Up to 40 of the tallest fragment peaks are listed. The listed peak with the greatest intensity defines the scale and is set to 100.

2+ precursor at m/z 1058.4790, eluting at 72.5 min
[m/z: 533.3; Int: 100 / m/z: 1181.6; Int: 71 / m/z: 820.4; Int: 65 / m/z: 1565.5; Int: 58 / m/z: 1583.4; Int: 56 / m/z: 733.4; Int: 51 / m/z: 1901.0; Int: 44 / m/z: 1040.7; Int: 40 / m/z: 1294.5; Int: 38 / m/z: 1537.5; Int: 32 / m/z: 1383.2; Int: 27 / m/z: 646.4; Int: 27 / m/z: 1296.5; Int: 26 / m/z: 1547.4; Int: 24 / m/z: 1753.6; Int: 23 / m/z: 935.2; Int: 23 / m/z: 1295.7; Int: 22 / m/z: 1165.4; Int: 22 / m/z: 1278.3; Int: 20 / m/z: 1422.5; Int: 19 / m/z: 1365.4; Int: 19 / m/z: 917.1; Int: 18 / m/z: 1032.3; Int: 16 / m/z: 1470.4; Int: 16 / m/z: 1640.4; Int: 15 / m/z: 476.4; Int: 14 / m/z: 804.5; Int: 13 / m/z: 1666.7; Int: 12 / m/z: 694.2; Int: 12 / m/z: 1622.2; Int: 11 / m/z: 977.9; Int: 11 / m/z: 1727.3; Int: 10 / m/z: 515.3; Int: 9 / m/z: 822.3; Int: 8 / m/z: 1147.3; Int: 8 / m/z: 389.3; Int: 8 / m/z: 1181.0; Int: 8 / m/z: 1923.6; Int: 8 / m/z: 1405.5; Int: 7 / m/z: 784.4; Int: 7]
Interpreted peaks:
  389.3 y(3) +TLR
  476.4 y(4) +S
  533.3 y(5) +G
  646.4 y(6) +I
  733.4 y(7) +S
  820.4 y(8) +S
  1181.6 y(11) +DDM
  1294.5 y(12) +L
  1422.5 y(13) +Q
  1537.5 y(14) +D
  1666.7 y(15) +E
  1753.6 y(16) +S
  1901.0 y(17) +F
  694.2 b(7)
  822.3 b(8) +Q
  935.2 b(9) +L
  1165.4 b(11) +DD
  1296.5 b(12) +M
  1383.2 b(13) +S
  1470.4 b(14) +S
  1583.4 b(15) +I
  1640.4 b(16) +G
  515.3 y(5)-H2O
  1405.5 y(13)-NH3
  804.5 b(8)-H2O
  917.1 b(9)-H2O
  1032.3 b(10)-H2O
  1147.3 b(11)-H2O
  1278.3 b(12)-H2O
  1365.4 b(13)-H2O
  1565.5 b(15)-H2O
  1923.6 b(19)-H2O
  1295.7 y(12) isotope
Top candidate: SGAFSEDQLDDMSSIGSTLR
Probability correct: 99%
Modifications: none
Chemical formula: C86H138N24O36S
Calculated mass: 2114.9426 Da
Precursor mass error: +0.4 ppm
Matched intensity: 89%
Bonds covered: 14 of 19
Order not shown by the fragments: S1-A3, T18-R20

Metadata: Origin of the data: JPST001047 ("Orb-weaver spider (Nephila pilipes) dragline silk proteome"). The biological material was derived from Nephila pilipes. Conditions of this sample: material: dragline silk. Proteolysis was carried out with trypsin. The measurements were made on LTQ Orbitrap. Expect fragment mass errors of up to 0.5 m/z.